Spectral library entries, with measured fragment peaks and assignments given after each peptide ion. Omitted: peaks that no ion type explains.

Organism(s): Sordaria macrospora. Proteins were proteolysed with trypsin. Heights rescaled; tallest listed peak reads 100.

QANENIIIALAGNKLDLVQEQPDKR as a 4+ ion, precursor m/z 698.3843
m=199.180 h=11.8 (internal-II-CO)
m=200.103 h=4.2 (b2)
m=200.140 h=6.0 (internal-NI-CO)
m=226.082 h=6.0 (internal-NE-H2O)
m=226.120 h=2.6 (internal-QP)
m=227.175 h=8.0 (internal-II)
m=228.134 h=7.4 (internal-NI)
m=244.092 h=12.0 (internal-NE)
m=258.110 h=1.9 (internal-QE)
m=297.119 h=15.2 (b3-NH3)
m=298.213 h=6.5 (internal-IIA)
m=303.213 h=64.2 (y2)
m=341.219 h=3.9 (internal-NII)
m=358.136 h=6.3 (internal-NEN)
m=426.162 h=5.3 (b4-NH3)
m=515.293 h=28.8 (y4)
m=539.214 h=11.8 (b5-H2O)
m=557.228 h=4.8 (b5)
m=626.326 h=4.4 (y5-NH3)
m=643.352 h=14.1 (y5)
m=652.305 h=21.9 (b6-H2O)
m=653.291 h=26.1 (b6-NH3)
m=670.045 h=9.7 (y18^3)
m=670.307 h=4.1 (b6)
m=765.389 h=26.9 (b7-H2O)
m=766.382 h=13.8 (b7-NH3)
m=772.395 h=20.0 (y6)
m=783.410 h=19.4 (b7)
m=811.921 h=2.0 (y14-NH3^2)
m=847.440 h=4.4 (y15-NH3^2)
m=878.476 h=22.4 (b8-H2O)
m=882.449 h=3.2 (y7-H2O)
m=883.423 h=7.7 (y7-NH3)
m=900.453 h=37.6 (y7)
m=903.983 h=2.9 (y16-NH3^2)
m=912.510 h=17.6 (y16^2)
m=939.510 h=5.2 (y17-NH3^2)
m=949.509 h=11.9 (b9-H2O)
m=950.500 h=7.5 (b9-NH3)
m=999.521 h=22.4 (y8)
m=1052.591 h=2.8 (y19-NH3^2)
m=1061.102 h=9.1 (y19^2)
m=1061.596 h=21.5 (y19^2+i)
m=1108.654 h=2.7 (y20-H2O^2)
m=1112.601 h=10.8 (y9)
m=1227.627 h=21.1 (y10)
m=1340.729 h=10.0 (y11)
m=1582.849 h=4.1 (y13)
m=1639.878 h=44.7 (y14)
m=1660.889 h=11.1 (b16-H2O)
m=1710.910 h=59.2 (y15)
m=1823.987 h=13.0 (y16)
m=1895.027 h=100.0 (y17)
m=2008.114 h=74.4 (y18)
m=2121.196 h=17.9 (y19)
m=2477.352 h=5.4 (y22)
Chance of being right: 99%

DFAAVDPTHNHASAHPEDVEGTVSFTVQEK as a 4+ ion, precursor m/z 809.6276
m=228.135 h=1.3 (internal-VQ)
m=235.108 h=100.0 (a2)
m=258.109 h=3.8 (internal-QE)
m=258.146 h=4.5 (y2-H2O)
m=263.103 h=58.9 (b2)
m=276.154 h=3.8 (y2)
m=290.149 h=1.4 (internal-FAA)
m=316.129 h=1.4 (b3-H2O)
m=318.145 h=5.5 (internal-SFT-H2O)
m=334.139 h=48.4 (b3)
m=336.157 h=2.1 (internal-SFT)
m=342.129 h=6.5 (internal-PED)
m=357.177 h=5.0 (internal-VQE)
m=386.204 h=7.0 (y3-H2O)
m=387.187 h=9.9 (y3-NH3)
m=404.214 h=11.4 (y3)
m=405.175 h=24.3 (b4)
m=413.204 h=3.0 (internal-VDPT)
m=441.198 h=4.2 (internal-PEDV)
m=503.283 h=10.5 (y4)
m=504.243 h=2.9 (b5)
m=570.241 h=3.8 (internal-PEDVE)
m=604.329 h=23.3 (y5)
m=619.269 h=1.3 (b6)
m=627.262 h=1.4 (internal-PEDVEG)
m=751.397 h=27.1 (y6)
m=838.429 h=73.7 (y7)
m=911.756 h=1.6 (b26^3)
m=936.410 h=1.2 (b9-H2O)
m=937.499 h=12.2 (y8)
m=954.427 h=3.0 (b9)
m=1038.535 h=5.2 (y9)
m=1068.457 h=6.0 (b10)
m=1095.571 h=21.5 (y10)
m=1099.482 h=1.9 (b21^2)
m=1099.974 h=4.7 (b21^2+i)
m=1141.014 h=7.7 (b22-H2O^2)
m=1141.503 h=13.5 (b22-NH3^2)
m=1224.608 h=18.1 (y11)
m=1234.545 h=1.2 (b24-NH3^2)
m=1323.687 h=5.9 (y12)
m=1438.695 h=6.3 (y13)
m=1567.740 h=1.2 (y14)
m=1571.675 h=8.8 (b15)
m=1650.723 h=5.2 (b16-H2O)
m=1664.803 h=15.4 (y15)
m=2011.884 h=3.7 (b19)
m=2140.920 h=4.5 (b20)
m=2617.215 h=19.8 (y24)
m=2831.306 h=3.1 (y26)
m=2973.383 h=21.8 (y28)
Chance of being right: 99%

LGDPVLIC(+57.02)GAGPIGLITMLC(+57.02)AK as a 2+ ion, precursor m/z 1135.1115
m=169.134 h=41.2 (internal-PV-CO)
m=197.128 h=51.3 (internal-PV)
m=286.140 h=14.0 (b3)
m=310.212 h=82.7 (internal-PVL)
m=378.180 h=27.1 (y3)
m=423.298 h=41.6 (internal-PVLI)
m=482.262 h=67.6 (b5)
m=491.267 h=17.9 (y4)
m=595.343 h=100.0 (b6)
m=622.300 h=15.4 (y5)
m=708.430 h=66.5 (b7)
m=723.351 h=35.8 (y6)
m=836.433 h=12.2 (y7)
m=868.457 h=12.7 (b8)
m=1006.540 h=28.1 (y9)
m=1216.673 h=47.1 (y11)
m=1273.692 h=91.2 (y12)
m=1401.749 h=92.9 (y14)
m=1561.819 h=73.7 (y15)
m=1674.848 h=19.0 (y16)
m=1787.935 h=12.0 (y17)
Chance of being right: 99%

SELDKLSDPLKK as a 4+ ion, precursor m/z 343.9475
m=102.055 h=4.0 (imm. E)
m=129.102 h=100.0 (y1-H2O)
m=130.087 h=9.6 (y1-NH3)
m=147.113 h=16.5 (y1)
m=189.087 h=47.7 (a2)
m=199.071 h=1.5 (b2-H2O)
m=217.081 h=23.0 (b2)
m=243.176 h=30.9 (y4^2)
m=257.198 h=4.3 (y2-H2O)
m=258.182 h=1.2 (y2-NH3)
m=275.208 h=14.7 (y2)
m=329.219 h=1.7 (internal-KLS)
m=339.241 h=4.7 (internal-PLK)
m=357.211 h=5.2 (internal-LDK)
m=370.283 h=2.5 (y3-H2O)
m=388.290 h=17.5 (y3)
m=444.243 h=8.7 (internal-DKLS)
m=467.330 h=1.7 (y4-H2O)
m=470.297 h=3.4 (internal-LDKL)
m=485.343 h=50.4 (y4)
m=522.305 h=2.6 (y9^2)
m=600.369 h=4.7 (y5)
m=687.405 h=13.6 (y6)
m=800.482 h=12.1 (y7)
Chance of being right: 99%

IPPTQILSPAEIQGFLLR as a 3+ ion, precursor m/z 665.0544
m=141.100 h=7.7 (internal-PA-CO)
m=169.097 h=11.7 (internal-PA)
m=175.119 h=17.9 (y1)
m=183.148 h=2.0 (a2)
m=186.086 h=1.7 (internal-QG)
m=211.144 h=3.6 (b2)
m=215.138 h=2.5 (internal-EI-CO)
m=225.124 h=1.6 (internal-EI-H2O)
m=242.149 h=5.9 (internal-QI)
m=243.136 h=1.9 (internal-EI)
m=256.129 h=3.6 (internal-SPA)
m=261.160 h=1.4 (internal-FL)
m=271.176 h=2.2 (y2-NH3)
m=288.203 h=9.8 (y2)
m=296.160 h=1.8 (internal-PPT)
m=298.140 h=20.0 (internal-PAE)
m=318.180 h=3.6 (internal-GFL)
m=327.164 h=4.2 (internal-PTQ)
m=385.171 h=7.1 (internal-SPAE)
m=401.286 h=8.7 (y3)
m=424.219 h=11.1 (internal-PPTQ)
m=509.310 h=7.4 (a5)
m=537.302 h=33.0 (b5)
m=548.352 h=10.0 (y4)
m=563.823 h=2.1 (y10-NH3^2)
m=605.375 h=100.0 (y5)
m=650.390 h=37.4 (b6)
m=716.405 h=22.0 (y6-NH3)
m=733.436 h=90.6 (y6)
m=763.465 h=20.9 (b7)
m=832.491 h=31.4 (b8-H2O)
m=846.518 h=32.7 (y7)
m=850.507 h=26.0 (b8)
m=957.551 h=2.6 (y8-H2O)
m=958.537 h=3.6 (y8-NH3)
m=975.564 h=30.0 (y8)
m=1018.579 h=13.5 (b10)
m=1046.586 h=8.6 (y9)
m=1130.604 h=3.8 (b11-NH3)
m=1143.642 h=27.4 (y10)
m=1147.641 h=22.5 (b11)
m=1230.675 h=2.7 (y11)
Chance of being right: 99%